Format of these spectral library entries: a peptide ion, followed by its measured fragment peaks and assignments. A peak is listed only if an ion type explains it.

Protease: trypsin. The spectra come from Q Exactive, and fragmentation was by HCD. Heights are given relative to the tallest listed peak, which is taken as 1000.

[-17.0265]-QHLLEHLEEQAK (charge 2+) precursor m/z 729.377
(362.184,1000) (b(3))
(249.100,933) (b(2))
(854.445,861) (b(7))
(983.488,805) (b(8))
(129.103,468) (y(1)-H2O)
(604.307,466) (b(5))
(1096.570,411) (y(9))
(741.372,343) (b(6))
(218.151,338) (y(2))
(147.113,326) (y(1))
(475.267,298) (b(4))
(447.274,256) (a(4))
(130.087,236) (y(1)-NH3)
(717.383,233) (y(6))
(1112.538,232) (b(9))
(1241.603,220) (b(10)+i)
(1311.635,209) (b(11))
(1240.594,198) (b(10))
(720.867,192) (precursor-NH3^2)
(720.369,155) (precursor-H2O^2)
(620.804,150) (b(10)^2)
(965.471,141) (b(8)-H2O)
(1209.658,139) (y(10))
(346.210,128) (y(3))
(329.183,128) (y(3)-NH3)
(221.104,120) (a(2))
(556.777,113) (b(9)^2)
(201.124,104) (y(2)-NH3)
(548.786,102) (y(9)^2)
Confidence in the match: 0.99